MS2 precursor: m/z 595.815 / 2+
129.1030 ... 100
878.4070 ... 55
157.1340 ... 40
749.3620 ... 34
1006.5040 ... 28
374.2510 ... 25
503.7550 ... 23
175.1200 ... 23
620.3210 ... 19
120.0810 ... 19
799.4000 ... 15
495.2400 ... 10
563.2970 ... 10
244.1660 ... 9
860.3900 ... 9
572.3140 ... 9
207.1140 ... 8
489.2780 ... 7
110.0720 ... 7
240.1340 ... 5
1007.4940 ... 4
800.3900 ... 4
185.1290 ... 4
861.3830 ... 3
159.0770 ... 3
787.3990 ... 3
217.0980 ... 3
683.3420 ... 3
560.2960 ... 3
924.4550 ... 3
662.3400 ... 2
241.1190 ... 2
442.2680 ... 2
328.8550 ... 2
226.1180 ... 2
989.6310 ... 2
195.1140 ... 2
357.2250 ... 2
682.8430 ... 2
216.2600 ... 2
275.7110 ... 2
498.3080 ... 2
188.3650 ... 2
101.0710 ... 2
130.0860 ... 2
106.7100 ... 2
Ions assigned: a2 (157.1340), y1 (175.1200), b2 (185.1290), y3-NH3 (357.2250), y3 (374.2510), b4 (442.2680), y4 (489.2780), y8-NH3^2+ (495.2400), y8^2+ (503.7550), y9^2+ (560.2960), y5 (620.3210), y6 (749.3620), y7-H2O (860.3900), y7-NH3 (861.3830), y7 (878.4070), y8 (1006.5040)
Sequences that fit:
1. AIKEEMDAKR: firm, 99%
Modified residues: none; Precursor neutral mass: 1189.615 Da; Stretches of unproven order: A8-K9

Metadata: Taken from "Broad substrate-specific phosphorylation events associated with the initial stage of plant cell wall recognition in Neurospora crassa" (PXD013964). Species: Neurospora crassa. Experimental condition: strain: FGSC 2489; genotype: wild type; medium: Vogel's salts, pre-grown on 2% sucrose; treatment: D-xylose; dose: 2 mM; time: 2 minute. Protein cleavage by trypsin. Note that the instrument was Q Exactive.